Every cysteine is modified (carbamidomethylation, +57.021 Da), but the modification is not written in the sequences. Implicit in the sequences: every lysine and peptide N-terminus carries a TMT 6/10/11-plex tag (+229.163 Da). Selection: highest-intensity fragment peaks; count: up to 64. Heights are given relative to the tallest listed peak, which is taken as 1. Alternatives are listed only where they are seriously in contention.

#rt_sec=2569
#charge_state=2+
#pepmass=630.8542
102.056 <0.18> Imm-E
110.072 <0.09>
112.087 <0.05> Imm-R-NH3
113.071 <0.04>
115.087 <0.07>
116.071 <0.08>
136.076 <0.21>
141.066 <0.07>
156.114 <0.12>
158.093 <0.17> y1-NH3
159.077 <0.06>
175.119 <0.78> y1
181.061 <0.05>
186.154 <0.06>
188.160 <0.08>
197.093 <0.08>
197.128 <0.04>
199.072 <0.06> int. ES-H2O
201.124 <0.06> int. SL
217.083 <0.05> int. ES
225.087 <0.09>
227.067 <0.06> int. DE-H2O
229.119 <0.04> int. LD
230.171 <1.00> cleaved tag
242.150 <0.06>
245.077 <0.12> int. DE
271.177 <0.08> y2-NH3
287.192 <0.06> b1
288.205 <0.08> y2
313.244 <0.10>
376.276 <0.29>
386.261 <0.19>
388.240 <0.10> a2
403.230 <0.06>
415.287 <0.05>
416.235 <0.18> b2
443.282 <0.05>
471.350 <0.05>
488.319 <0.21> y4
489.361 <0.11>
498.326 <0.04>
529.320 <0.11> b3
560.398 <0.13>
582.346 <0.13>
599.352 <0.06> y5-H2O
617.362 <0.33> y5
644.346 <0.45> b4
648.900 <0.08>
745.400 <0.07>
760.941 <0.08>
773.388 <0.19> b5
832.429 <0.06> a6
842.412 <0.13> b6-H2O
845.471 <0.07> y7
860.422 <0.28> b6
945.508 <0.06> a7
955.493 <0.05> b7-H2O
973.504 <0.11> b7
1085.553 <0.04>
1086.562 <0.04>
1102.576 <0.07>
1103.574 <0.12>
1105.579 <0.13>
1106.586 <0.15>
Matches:
  GELDESLLR: high
Modified residues: only the fixed ones; Calculated monoisotopic mass: 1259.6924 Da; Precursor mass error: +1.1 ppm; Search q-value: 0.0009; Source protein: Myomesin-1 (Myom1, Q62234); Protein's organism: Mus musculus

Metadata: This sample is of Mus musculus origin. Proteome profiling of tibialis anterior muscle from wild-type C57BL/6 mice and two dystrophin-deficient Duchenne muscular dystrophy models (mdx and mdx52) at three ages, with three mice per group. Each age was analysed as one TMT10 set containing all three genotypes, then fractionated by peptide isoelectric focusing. Sample conditions: strain: C57BL/6 background; material: tibialis anterior muscle; health: mixed: healthy and Duchenne muscular dystrophy models; time: 80 weeks of age; multiplexed genotypes: wild type, mdx, mdx52 (3 mice each); fraction: IEF fraction 28. Protease used: trypsin. The measurements used Q Exactive as the mass spectrometer and HCD for fragmentation.